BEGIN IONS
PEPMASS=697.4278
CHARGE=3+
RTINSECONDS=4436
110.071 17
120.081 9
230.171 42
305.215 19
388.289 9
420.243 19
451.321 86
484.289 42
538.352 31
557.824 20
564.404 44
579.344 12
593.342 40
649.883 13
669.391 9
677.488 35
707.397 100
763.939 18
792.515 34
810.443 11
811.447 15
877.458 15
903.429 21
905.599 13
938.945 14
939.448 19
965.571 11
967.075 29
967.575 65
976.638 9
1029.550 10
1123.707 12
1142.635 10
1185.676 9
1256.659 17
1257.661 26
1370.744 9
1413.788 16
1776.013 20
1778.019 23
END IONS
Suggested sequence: [TMTpro]-DK[TMTpro]DFAIDIIK[TMTpro]
Confidence in the match: very high
Mods: a TMTpro tag on the N-terminus, a TMTpro tag on K2 and a TMTpro tag on K10
Theoretical neutral mass: 2089.2605 Da
Precursor mass error: +0.5 ppm
Share of listed intensity explained: 62%
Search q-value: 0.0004
Protein: Inorganic pyrophosphatase (PPA1, Q15181)
Position in protein: 212-221
Organism: Homo sapiens
Marked peaks:
b7^2 707.40
y1 451.32
b3 967.58
y2 564.40
b3^2 484.29
b5^2 593.34
y3 677.49
y4 792.52
b4^2 557.82
tag ion 305.22
b1 420.24
b8^2 763.94
b7 1413.79
b6^2 649.88
y5 905.60
y7 1123.71
F immonium 120.08
b5 1185.68
y6 976.64

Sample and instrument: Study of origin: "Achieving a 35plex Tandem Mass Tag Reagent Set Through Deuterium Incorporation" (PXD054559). The sample is from Homo sapiens. Experimental condition: material: cells. Digestion was done with trypsin. The peptide ions were fragmented by HCD.